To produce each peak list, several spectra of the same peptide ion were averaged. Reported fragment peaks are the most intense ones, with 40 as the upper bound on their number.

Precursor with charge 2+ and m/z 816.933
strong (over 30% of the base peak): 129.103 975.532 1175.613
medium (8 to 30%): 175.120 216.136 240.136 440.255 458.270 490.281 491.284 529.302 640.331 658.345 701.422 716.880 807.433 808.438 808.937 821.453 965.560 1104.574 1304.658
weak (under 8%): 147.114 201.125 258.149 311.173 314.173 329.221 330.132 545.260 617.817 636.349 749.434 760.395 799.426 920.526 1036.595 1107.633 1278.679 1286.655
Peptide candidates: {"LSKEAEPEIYNAIR": "99%"}
Mods: none | Chemical formula: C72H117N19O24 | Theoretical neutral mass: 1631.8519 Da | Share of listed intensity explained: 58% | Backbone bonds with an ion: 9 of 13 | From protein: Phosphoenolpyruvate carboxykinase (ATP) (pckA, P22259) | Location: 292-305 | Organism: Escherichia coli
Labelled peaks: {"175.120": "y1", "201.125": "b2", "216.136": "SK internal", "240.136": "KE-18 internal", "258.149": "KE internal", "329.221": "b3", "330.132": "EAE internal", "440.255": "b4-18", "529.302": "b5", "636.349": "y5", "640.331": "b6-18", "658.345": "b6", "716.880": "y12^2+", "749.434": "y6", "760.395": "y13^2+", "975.532": "y8", "1104.574": "y9", "1175.613": "y10", "1286.655": "y11-18", "1304.658": "y11"}

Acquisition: This one is from Escherichia coli. Fragmentation type: HCD.